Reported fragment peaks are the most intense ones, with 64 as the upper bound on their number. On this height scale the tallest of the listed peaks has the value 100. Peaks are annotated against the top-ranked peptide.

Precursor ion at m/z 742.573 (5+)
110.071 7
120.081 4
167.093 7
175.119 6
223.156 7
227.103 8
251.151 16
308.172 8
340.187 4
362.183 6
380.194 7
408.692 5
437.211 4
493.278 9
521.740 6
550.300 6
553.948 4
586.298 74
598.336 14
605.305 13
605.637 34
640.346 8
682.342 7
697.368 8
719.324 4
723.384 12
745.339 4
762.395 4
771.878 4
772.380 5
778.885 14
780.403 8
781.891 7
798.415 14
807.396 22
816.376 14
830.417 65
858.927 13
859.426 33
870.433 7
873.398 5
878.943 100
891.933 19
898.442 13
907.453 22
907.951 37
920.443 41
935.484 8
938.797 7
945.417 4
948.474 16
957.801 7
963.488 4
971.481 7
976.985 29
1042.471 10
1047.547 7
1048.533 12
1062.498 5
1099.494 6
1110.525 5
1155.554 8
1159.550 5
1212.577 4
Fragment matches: no assignments
Proposed peptide: none found
Observed mass: 3707.829 Da

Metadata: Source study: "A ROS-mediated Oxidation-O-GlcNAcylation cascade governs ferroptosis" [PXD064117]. Sampled organism(s): Homo sapiens. FOXK2 immunoprecipitates digested by S-Trap with trypsin/LysC; OGT gel bands in-gel trypsin digested, C8 ZipTip cleanup. nanoAcquity UPLC C18 nanoLC on Orbitrap Fusion Lumos; HCD-product-dependent EThcD for FOXK2, HCD for OGT. Recorded for this sample: material: immunoprecipitated FOXK2 protein; extract: FOXK2 immunoprecipitation, S-Trap digest. enzyme=trypsin. How were the spectra acquired? On Orbitrap Fusion Lumos, using HCD.